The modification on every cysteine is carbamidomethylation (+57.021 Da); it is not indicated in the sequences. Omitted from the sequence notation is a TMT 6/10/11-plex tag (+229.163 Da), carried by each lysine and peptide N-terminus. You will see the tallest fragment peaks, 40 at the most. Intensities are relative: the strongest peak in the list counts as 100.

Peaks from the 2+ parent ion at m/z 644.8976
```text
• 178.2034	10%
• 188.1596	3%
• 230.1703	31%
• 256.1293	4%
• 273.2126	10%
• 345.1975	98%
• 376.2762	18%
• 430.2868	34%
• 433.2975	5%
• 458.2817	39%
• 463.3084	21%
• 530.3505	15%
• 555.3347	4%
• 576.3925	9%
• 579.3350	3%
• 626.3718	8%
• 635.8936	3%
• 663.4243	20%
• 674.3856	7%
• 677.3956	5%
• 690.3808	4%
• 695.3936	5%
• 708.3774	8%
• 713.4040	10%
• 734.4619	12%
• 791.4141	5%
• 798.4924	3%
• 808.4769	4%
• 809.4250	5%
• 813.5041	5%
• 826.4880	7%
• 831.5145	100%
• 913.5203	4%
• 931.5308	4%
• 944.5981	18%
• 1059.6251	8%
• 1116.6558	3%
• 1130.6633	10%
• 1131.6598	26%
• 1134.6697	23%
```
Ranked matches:
1. DIPASLSK [0.99]
Mods: only the fixed ones
Backbone bonds with an ion: 7 of 7
From protein: Cytochrome P450 2C44 (Cyp2c23, E9Q5K4)
Position in protein: 53-60
Identified fragments: 230.1703 (tag ion); 256.1293 (PAS internal); 345.1975 (b1); 376.2762 (y1); 430.2868 (a2); 458.2817 (b2); 463.3084 (y2); 555.3347 (b3); 576.3925 (y3); 626.3718 (b4); 635.8936 (p-H2O++); 663.4243 (y4); 695.3936 (b5-H2O); 713.4040 (b5); 734.4619 (y5); 798.4924 (a6); 808.4769 (b6-H2O); 813.5041 (y6-H2O); 826.4880 (b6); 831.5145 (y6); 913.5203 (b7); 944.5981 (y7)

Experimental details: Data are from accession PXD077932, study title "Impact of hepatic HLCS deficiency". Organism of origin: Mus musculus. Protein digestion was performed with trypsin. The instrument was Orbitrap Fusion Lumos, and the fragmentation method was HCD.